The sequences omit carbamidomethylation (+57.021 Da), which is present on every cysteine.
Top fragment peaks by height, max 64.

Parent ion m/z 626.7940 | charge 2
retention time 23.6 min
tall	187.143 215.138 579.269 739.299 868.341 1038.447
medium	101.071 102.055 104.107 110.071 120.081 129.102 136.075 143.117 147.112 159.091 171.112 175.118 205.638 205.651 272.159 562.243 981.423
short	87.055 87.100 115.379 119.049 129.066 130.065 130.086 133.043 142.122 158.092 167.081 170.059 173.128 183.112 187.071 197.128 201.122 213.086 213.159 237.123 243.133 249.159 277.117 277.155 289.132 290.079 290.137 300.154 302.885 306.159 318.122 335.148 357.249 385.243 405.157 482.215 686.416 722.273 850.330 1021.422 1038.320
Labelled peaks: y1 +R 175.118, y2 +C 335.148, y3 +F 482.215, y4 +P 579.269, y5 +C 739.299, y6 +E 868.341, y7 +L 981.423, y8 +G 1038.447, b2 +TL 215.138, b3 +G 272.159, b4 +L 385.243, y1-NH3 158.092, y2-NH3 318.122, y4-NH3 562.243, y5-NH3 722.273, y6-H2O 850.330, y8-NH3 1021.422, b2-H2O 197.128, a2 187.143, a4 357.249, int LG-CO 143.117, int LG 171.112, int LE 243.133, int EC 290.079, int GLE 300.154, int CPF 405.157, imm E 102.055, imm F 120.081, imm C(cam) 133.043
Top candidate: TLGLECPFCR (confidence 99%)
Modifications: only the fixed ones | Intensity explained: 74% | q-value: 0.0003 | Source protein: E3 ubiquitin-protein ligase NHLRC1 (Nhlrc1, Q8BR37) | Measured neutral mass: 1251.573 Da

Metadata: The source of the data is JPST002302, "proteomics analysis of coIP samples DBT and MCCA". The sample is from Mus musculus. Recorded for this sample: genotype: wild type; treatment: anti-MCCA antibody pull-down. Proteins were digested with trypsin. Fragmentation: HCD; instrument: Q Exactive.